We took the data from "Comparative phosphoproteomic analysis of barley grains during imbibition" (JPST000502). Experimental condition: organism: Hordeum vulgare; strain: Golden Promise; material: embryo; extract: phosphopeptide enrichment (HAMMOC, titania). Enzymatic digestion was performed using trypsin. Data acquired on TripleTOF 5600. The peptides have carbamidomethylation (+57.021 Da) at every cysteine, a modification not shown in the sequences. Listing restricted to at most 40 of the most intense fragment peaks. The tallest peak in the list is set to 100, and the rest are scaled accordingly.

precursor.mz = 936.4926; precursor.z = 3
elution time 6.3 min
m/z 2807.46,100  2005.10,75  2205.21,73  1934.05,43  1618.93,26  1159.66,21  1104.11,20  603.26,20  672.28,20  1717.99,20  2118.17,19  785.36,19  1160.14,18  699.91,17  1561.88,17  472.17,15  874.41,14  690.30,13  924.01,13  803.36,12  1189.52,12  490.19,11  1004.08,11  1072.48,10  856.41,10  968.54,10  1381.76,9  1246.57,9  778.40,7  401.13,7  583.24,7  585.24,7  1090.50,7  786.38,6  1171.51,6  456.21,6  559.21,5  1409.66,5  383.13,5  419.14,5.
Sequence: SESDALSIASEVGYPVVVRPSYVLGGR
Confidence: 90%
Alternatives: nothing close
Theoretical neutral mass: 2806.4501 Da
Precursor mass error: +2.1 ppm
Matched intensity: 83%
Bond coverage: 11 of 26
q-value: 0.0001
Explained peaks:
2807.46,precursor
2005.10,y19
2205.21,y21
1934.05,y18
1618.93,y15
1159.66,y22^2+
603.26,b6
672.28,b7-H2O
1717.99,y16
2118.17,y20
785.36,b8-H2O
699.91,y13^2+
1561.88,y14
472.17,b5-H2O
874.41,b9
690.30,b7
924.01,y17^2+
803.36,b8
490.19,b5
1072.48,b11-H2O
856.41,b9-H2O
1246.57,b13
401.13,b4-H2O
585.24,b6-H2O
1090.50,b11
1409.66,b14
419.14,b4